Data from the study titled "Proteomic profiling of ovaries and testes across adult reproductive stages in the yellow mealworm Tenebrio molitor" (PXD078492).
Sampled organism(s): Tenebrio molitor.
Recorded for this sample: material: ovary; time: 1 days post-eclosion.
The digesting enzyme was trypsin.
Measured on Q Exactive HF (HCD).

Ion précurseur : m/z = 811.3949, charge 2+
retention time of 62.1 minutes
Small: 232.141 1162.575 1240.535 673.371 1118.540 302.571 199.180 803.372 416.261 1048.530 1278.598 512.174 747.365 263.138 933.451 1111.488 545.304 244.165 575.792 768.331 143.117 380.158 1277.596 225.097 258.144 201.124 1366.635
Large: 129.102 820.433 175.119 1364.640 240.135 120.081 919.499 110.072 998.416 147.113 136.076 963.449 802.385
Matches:
1) EKSDNEVFQEALGR | near certain, 99%
Molecular formula: C68H108N20O26
Share of listed intensity explained: 47%
Order taken from the database: E1-K2, A11-L12
Ion assignments: y7 at 820.433 | y1 at 175.119 | y12 at 1364.640 | b2-H2O at 240.135 | immonium F at 120.081 | y8 at 919.499 | p-H2O^2 at 802.385 | y2 at 232.141 | y10 at 1162.575 | y6 at 673.371 | y4 at 416.261 | y9 at 1048.530 | y11 iso1 at 1278.598 | y5 at 545.304 | y11 at 1277.596 | b2 at 258.144